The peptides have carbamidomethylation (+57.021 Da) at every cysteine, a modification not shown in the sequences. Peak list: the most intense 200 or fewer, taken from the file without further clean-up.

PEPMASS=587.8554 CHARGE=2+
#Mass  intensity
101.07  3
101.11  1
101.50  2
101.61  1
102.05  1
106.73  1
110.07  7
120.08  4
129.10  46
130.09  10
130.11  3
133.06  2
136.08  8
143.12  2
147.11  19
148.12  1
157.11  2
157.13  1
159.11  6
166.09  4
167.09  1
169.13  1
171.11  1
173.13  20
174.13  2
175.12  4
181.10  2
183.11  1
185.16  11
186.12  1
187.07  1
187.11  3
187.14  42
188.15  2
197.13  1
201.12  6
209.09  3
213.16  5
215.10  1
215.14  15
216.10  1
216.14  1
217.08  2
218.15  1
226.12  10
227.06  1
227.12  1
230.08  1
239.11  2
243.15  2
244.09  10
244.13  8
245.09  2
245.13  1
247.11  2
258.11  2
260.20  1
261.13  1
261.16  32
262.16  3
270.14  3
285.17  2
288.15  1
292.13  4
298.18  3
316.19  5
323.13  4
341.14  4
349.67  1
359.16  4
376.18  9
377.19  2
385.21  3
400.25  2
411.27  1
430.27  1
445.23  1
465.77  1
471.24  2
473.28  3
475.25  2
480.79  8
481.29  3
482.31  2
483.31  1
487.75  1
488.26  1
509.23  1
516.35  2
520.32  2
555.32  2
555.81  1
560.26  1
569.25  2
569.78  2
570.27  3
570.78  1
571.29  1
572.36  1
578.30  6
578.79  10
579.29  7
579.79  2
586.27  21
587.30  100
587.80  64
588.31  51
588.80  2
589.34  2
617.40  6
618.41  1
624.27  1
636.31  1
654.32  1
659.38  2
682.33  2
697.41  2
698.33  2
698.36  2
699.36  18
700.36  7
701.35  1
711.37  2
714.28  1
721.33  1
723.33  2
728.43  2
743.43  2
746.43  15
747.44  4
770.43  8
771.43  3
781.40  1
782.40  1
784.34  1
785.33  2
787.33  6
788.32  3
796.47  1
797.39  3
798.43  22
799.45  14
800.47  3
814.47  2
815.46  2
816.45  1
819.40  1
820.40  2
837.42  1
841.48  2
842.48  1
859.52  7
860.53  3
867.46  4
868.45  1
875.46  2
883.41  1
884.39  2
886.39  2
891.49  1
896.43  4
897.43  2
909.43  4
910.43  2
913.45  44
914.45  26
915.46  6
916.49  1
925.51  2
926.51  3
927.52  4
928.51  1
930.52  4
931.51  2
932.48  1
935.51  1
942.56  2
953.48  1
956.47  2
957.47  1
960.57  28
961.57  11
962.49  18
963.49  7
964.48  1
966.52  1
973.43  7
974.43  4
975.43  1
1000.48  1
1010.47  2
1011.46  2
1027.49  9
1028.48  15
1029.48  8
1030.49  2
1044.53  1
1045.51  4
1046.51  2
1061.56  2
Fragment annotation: y1+ = 147.11, y2+ = 218.15, y5+ = 516.35, y6+ = 617.40, y7+ = 746.43, y8+ = 859.52, y9+ = 960.57, y9++ = 480.79, b2+ = 215.14, b3+ = 316.19, y1-H2O+ = 129.10, y1-NH3+ = 130.09, y2-NH3+ = 201.12, y7-H2O+ = 728.43, y9-H2O+ = 942.56, b2-H2O+ = 197.13, b3-H2O+ = 298.18, b7-H2O+ = 698.36, a2+ = 187.14, imm. K = 101.11, imm. E = 102.05, y1-H2O+ M+1 = 130.11, y1+ M+1 = 148.12, a2+ M+1 = 188.15, b2+ M+1 = 216.14, y9++ M+1 = 481.29, y7+ M+1 = 747.44, y8+ M+1 = 860.53, y9+ M+1 = 961.57
Candidates:
1) TITLETGKLAK - 75%
2) TITIETGKLAK - 20%
Observed mass: 1173.696 Da
Probably co-isolated: IVSESSVAAGVR (2+, m/z 587.83): y1+ = 175.12, b2+ = 213.16, y5+ = 473.28, y7+ = 659.38, y9+ = 875.46, y10+ = 962.49, y11+ = 1061.56

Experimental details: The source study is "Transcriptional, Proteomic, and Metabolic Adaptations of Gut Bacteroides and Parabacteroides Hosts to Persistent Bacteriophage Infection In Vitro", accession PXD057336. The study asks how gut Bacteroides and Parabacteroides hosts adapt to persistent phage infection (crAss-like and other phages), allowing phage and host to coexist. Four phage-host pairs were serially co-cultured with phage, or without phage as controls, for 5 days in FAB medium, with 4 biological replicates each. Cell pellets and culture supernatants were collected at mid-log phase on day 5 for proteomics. The peptides come from proteins digested with trypsin. Which instrument and fragmentation? Orbitrap Exploris 480 and HCD.